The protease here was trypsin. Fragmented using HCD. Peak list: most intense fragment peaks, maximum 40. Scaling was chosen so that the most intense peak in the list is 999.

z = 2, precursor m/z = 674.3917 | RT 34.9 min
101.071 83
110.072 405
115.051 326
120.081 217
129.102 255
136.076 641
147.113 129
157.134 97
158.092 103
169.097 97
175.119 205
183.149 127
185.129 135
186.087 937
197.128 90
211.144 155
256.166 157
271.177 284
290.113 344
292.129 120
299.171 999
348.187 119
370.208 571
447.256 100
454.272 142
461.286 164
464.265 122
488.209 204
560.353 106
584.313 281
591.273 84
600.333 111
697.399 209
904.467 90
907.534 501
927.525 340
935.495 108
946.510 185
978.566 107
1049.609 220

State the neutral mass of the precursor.
1346.769 Da, where the mass equals 2 times (m/z − 1.00728).

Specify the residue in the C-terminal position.
Lysine, written K.

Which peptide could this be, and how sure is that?
[Carbamyl]-AAIAAPILHVNSK (confidence 99%)

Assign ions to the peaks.
- 110.072: imm. H
- 115.051: b1+
- 129.102: y1-H2O+
- 147.113: y1+
- 157.134: int(AI-CO)
- 158.092: a2+
- 169.097: int(AP)
- 183.149: int(PI-CO)
- 185.129: int(AI)
- 186.087: b2+
- 211.144: int(PI)
- 256.166: int(AIA)
- 271.177: a3+
- 299.171: b3+
- 348.187: y3+
- 370.208: b4+
- 447.256: y4+
- 454.272: y8++
- 461.286: int(PILH)
- 560.353: int(PILHV)
- 584.313: y5+
- 697.399: y6+
- 907.534: y8+
- 978.566: y9+
- 1049.609: y10+

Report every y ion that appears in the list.
y1, y3, y4, y5, y6, y8, y9 and y10.